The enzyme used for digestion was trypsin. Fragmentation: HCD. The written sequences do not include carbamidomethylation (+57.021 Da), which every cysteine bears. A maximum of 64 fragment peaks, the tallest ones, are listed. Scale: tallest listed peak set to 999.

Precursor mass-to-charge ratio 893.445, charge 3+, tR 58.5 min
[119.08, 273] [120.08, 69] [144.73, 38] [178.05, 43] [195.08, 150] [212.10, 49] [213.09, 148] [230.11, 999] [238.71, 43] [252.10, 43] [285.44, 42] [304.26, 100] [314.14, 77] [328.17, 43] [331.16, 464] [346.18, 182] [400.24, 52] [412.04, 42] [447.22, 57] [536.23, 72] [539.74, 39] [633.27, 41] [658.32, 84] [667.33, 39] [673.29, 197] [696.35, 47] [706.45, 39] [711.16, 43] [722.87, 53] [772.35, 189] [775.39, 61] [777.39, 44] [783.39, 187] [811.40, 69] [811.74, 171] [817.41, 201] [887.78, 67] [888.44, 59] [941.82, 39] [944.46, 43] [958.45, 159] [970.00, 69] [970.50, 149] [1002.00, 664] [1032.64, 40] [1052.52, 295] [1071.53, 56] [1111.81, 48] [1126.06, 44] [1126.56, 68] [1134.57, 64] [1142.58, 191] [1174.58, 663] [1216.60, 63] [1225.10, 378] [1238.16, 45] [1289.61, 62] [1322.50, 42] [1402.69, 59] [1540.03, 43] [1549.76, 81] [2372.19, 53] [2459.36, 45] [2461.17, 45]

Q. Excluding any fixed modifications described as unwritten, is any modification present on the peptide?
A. Yes; oxidation on M14.

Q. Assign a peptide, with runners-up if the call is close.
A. TQTPFTPENLFLAM(ox)LSVVHCNSR, firm

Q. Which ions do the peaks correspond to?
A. 120.08: F immonium, 212.10: b2-H2O, 213.09: b2-NH3, 230.11: b2, 314.14: b3-NH3, 328.17: int. TPF-H2O, 331.16: b3, 346.18: int. TPF, 447.22: int. TPFT, 536.23: y4, 658.32: b6-H2O, 673.29: y5, 772.35: y6, 775.39: y13 2+, 783.39: y20 3+, 944.46: y16-H2O 2+, 958.45: y8, 970.00: y17-CH4SO 2+, 970.50: y17-CH4SO 2+ 13C, 1002.00: y17 2+, 1052.52: y18 2+, 1071.53: y9, 1126.06: y19 2+, 1126.56: y19 2+ 13C, 1142.58: y20-CH4SO 2+, 1174.58: y20 2+, 1216.60: y21-NH3 2+, 1225.10: y21 2+, 1289.61: y11, 1402.69: y12, 1549.76: y13